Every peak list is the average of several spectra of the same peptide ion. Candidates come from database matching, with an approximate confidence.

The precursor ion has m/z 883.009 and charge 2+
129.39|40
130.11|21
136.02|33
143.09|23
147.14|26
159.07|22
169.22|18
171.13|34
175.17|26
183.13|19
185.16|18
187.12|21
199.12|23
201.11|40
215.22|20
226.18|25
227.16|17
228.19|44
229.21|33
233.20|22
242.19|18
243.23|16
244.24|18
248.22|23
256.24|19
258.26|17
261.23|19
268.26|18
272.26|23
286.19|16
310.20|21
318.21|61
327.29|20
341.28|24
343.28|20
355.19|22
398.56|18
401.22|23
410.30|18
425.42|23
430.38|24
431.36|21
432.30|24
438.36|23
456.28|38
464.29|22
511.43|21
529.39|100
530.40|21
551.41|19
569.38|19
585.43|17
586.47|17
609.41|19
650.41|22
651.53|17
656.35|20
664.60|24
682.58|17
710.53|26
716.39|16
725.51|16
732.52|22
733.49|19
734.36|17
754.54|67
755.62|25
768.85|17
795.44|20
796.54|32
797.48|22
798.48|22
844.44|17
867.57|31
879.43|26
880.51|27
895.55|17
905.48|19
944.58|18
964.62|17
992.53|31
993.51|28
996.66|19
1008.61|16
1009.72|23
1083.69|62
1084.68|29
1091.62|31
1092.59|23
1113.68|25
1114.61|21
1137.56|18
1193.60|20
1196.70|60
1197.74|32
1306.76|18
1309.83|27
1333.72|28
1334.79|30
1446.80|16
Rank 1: EVVQILSELPKPPSTK (almost certain)
Modifications: none; Chemical formula: C80H137N19O25; Monoisotopic mass: 1764.0033 Da; Bond coverage: 10 of 15
Explained peaks:
147.14	y1+
248.22	y2+
432.30	y4+
529.39	y5+
754.54	y7+
867.57	y8+
996.66	y9+
1083.69	y10+
1196.70	y11+
1309.83	y12+
456.28	b4+
569.38	b5+
682.58	b6+
1333.72	b12+
130.11	y1-NH3+
318.21	y3-NH3+
310.20	b3-H2O+
438.36	b4-H2O+
551.41	b5-H2O+
880.51	b8-H2O+
1091.62	b10-NH3+
201.11	a2+
530.40	y5+ 13C
755.62	y7+ 13C
1084.68	y10+ 13C
1092.59	b10-NH3+ 13C
1197.74	y11+ 13C
1334.79	b12+ 13C

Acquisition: Source organism: Zea mays. Fragmentation: HCD. Fragments were measured at unit resolution, so match them within 0.5 m/z.